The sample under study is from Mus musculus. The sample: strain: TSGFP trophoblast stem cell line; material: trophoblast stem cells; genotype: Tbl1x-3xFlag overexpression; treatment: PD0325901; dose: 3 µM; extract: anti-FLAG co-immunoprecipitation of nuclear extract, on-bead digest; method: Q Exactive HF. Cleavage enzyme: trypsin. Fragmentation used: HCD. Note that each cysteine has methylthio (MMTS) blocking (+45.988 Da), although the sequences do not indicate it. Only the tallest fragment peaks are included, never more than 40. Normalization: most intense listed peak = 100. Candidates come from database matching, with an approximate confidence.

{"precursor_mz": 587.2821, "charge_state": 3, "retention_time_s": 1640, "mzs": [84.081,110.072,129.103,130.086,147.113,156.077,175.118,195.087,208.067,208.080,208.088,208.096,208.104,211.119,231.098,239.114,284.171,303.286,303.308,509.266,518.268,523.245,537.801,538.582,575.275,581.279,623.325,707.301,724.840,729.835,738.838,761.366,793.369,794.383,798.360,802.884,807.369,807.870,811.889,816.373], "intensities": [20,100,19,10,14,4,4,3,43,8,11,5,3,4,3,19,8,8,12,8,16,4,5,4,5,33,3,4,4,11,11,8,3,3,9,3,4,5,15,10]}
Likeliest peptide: HTEELDTHLRDEHK (prob. 0.90)
Elemental formula: C73H114N24O27; Precursor mass error: -2.3 ppm; Matched intensity: 70%; Cleavages seen: 5 of 13; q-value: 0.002; Residues the ladder does not order: E3-D6, T7-E12
Peak identities: 84.081 = imm. K-17 | 110.072 = imm. H | 129.103 = y1-18 | 130.086 = y1-17 | 147.113 = y1 | 211.119 = a2 | 231.098 = internal TE | 239.114 = b2 | 284.171 = y2 | 509.266 = y8-18^2 | 518.268 = y8^2 | 581.279 = prec-18^3 | 623.325 = y10-18^2 | 707.301 = b6-18 | 729.835 = b12-18^2 | 738.838 = b12^2 | 761.366 = y12^2 | 798.360 = b13-18^2 | 802.884 = y13-18^2 | 807.369 = b13^2 | 807.870 = b13^2+i | 811.889 = y13^2